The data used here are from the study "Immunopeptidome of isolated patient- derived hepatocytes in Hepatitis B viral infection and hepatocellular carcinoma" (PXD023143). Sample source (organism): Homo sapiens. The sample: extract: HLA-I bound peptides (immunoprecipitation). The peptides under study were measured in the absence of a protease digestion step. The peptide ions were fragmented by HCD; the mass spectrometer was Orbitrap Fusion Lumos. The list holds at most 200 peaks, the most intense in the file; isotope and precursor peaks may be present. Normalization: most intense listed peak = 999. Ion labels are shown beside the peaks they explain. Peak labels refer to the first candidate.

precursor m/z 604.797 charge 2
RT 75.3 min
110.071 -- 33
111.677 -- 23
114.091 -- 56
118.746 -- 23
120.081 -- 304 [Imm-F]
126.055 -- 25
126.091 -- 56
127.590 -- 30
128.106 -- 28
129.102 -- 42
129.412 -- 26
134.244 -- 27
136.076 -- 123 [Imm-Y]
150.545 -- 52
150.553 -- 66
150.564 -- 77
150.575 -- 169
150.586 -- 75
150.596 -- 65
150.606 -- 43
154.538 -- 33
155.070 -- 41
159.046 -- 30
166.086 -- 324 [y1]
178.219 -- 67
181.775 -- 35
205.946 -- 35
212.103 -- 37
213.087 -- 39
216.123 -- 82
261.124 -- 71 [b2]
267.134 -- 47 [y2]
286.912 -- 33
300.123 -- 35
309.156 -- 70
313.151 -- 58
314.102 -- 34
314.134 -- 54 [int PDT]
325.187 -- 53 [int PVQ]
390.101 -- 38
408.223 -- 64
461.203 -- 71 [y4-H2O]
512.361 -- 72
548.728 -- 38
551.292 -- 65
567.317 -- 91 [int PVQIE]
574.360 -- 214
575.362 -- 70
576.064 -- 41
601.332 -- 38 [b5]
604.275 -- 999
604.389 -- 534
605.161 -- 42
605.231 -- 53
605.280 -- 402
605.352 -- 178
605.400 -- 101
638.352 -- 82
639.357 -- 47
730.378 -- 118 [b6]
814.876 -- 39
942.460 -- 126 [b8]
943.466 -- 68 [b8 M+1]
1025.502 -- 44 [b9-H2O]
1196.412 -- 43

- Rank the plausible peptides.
  YPVQIEPDTF, near certain, 99%

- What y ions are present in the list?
  y1 and y2.

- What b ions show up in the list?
  b2, b5, b6 and b8.